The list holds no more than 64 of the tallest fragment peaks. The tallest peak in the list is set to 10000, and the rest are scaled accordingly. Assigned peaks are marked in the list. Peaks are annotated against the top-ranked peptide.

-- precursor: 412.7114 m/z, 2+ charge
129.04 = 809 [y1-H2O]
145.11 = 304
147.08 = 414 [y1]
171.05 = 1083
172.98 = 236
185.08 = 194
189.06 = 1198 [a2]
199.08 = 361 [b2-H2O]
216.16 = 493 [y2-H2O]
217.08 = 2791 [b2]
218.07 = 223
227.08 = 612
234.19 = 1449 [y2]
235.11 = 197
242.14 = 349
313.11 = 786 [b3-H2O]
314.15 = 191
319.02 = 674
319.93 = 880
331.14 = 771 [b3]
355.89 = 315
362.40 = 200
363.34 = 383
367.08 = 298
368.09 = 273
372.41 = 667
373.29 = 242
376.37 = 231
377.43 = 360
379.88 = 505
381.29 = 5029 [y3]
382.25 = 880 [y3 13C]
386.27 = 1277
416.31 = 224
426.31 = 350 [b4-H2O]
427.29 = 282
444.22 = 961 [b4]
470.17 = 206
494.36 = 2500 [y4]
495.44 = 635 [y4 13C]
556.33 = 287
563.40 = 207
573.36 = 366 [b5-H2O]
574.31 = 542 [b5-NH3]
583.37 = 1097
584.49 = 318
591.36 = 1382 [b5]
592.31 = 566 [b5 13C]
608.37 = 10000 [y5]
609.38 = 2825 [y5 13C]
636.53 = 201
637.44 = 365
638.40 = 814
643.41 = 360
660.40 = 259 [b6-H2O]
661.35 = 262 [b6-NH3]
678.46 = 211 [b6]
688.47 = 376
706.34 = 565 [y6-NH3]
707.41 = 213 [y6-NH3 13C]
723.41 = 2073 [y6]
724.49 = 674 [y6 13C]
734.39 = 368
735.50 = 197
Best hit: TDNLFSK [0.99]
PTMs: none; Elemental formula: C36H57N9O13; Monoisotopic mass: 823.4076 Da; Share of listed intensity explained: 72%; Cleavages seen: 6 of 6; Species: Mesomycoplasma hyopneumoniae; Order not fixed by the main ion series: none

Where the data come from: The study's record names Mesomycoplasma hyopneumoniae 232 and Mycoplasma feriruminatoris. Washed cell pellets lysed in urea or SDS (FASP) buffer, reduced, alkylated, digested with Lys-C then trypsin, C18 desalted; nanoLC C18 120 min gradient on LTQ-Orbitrap Velos Pro, positive DDA top-20 CID. Recorded for this sample: strain: 232; material: cells; medium: Hayflick medium without glucose with 0.5% sodium pyruvate; time: 48 h growth. The proteins underwent trypsin digestion. Spectra were acquired by CID fragmentation; the instrument was LTQ Orbitrap Velos. Fragment masses are of low resolution, good to about 0.5 m/z.